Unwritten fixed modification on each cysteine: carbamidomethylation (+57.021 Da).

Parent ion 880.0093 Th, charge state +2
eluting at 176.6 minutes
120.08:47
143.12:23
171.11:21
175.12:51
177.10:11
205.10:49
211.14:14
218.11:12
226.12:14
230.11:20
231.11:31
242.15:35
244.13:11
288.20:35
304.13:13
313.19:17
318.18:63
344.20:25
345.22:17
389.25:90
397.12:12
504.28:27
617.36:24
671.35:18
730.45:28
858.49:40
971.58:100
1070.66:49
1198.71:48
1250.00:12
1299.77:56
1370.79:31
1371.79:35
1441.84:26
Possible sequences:
#1 FGLAATQVLQLIDTLR (99%)
PTMs: none
Mass error: +0.0 ppm
Intensity explained: 88%
Bonds covered: 13 of 15
Protein: Biosynthetic arginine decarboxylase (speA, B4F1A4)
Position in protein: 219-234
Taxon: Proteus mirabilis
Assignments:
y1 +R	175.12
y2 +L	288.20
y3 +T	389.25
y4 +D	504.28
y5 +I	617.36
y6 +L	730.45
y7 +Q	858.49
y8 +L	971.58
y9 +V	1070.66
y10 +Q	1198.71
y11 +T	1299.77
y13 +AA	1441.84
b2 +FG	205.10
b3 +L	318.18
b13	1370.79
b7-18	671.35
a2	177.10
internal GL-28	143.12
internal GL	171.11
internal AAT-18	226.12
internal TQ	230.11
internal LQ	242.15
internal AAT	244.13
internal GLAA	313.19
imm. F	120.08
b13 iso1	1371.79

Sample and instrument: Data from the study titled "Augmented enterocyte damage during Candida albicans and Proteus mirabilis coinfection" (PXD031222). Species listed for the study: Candida albicans and Proteus mirabilis HI4320. Recorded for this sample: strain: HI4320; medium: KBM cell culture medium; treatment: none (unconditioned medium); time: 5 h. The sample was digested using trypsin. Instrument for these spectra: Q Exactive HF.